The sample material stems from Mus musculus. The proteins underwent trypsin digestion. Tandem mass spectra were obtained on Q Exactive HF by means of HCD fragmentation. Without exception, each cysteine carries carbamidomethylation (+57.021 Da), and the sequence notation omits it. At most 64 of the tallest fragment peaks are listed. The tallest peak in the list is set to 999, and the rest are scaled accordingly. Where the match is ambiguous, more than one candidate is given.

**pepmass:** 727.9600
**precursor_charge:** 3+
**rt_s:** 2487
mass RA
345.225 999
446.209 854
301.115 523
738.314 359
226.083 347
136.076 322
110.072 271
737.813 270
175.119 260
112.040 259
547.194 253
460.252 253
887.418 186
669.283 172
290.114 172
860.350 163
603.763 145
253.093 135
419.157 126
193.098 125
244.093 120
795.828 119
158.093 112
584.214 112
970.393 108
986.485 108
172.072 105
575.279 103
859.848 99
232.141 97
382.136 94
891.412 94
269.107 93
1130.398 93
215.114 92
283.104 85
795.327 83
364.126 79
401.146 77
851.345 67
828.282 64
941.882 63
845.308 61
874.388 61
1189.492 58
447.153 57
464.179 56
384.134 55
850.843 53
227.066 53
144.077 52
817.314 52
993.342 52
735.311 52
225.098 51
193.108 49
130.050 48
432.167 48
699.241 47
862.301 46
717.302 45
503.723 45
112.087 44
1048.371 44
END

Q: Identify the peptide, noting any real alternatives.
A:
1. [Acetyl]-SNGYEDHMAEDCRDDIGR | 0.99

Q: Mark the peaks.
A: immonium H (110.072), immonium R-NH3 (112.087), b1+ (130.050), immonium Y (136.076), int NG-CO (144.077), y1-NH3+ (158.093), int NG (172.072), y1+ (175.119), y2-NH3+ (215.114), int DH-CO (225.098), b2-H2O+ (226.083), b2-NH3+ (227.066), y2+ (232.141), b2+ (244.093), int DH (253.093), int HM (269.107), b3-H2O+ (283.104), b3+ (301.115), y3+ (345.225), int EDH-H2O (364.126), int EDH (382.136), int DHM (384.134), int DCR (432.167), y7++ (446.209), b4-NH3+ (447.153), y4+ (460.252), b4+ (464.179), y8++ (503.723), int DCRD (547.194), y5+ (575.279), y10++ (603.763), y11++ (669.283), y12++ (737.813), y12++ isotope (738.314), y13++ (795.327), y13++ isotope (795.828), a7+ (817.314), b7-NH3+ (828.282), b7+ (845.308), y14-H2O++ (850.843), y14-H2O++ isotope (851.345), y14++ (859.848), y14++ isotope (860.350), y7-NH3+ (874.388), y7+ (891.412), y10-NH3+ (1189.492)

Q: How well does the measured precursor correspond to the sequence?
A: Error in ppm: +4.3 (calculated m/z 727.9569).

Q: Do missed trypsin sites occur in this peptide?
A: 1 missed, following R13.

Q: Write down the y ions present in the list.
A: y1, y2, y3, y4, y5, y7, y8, y10, y11, y12, y13 and y14.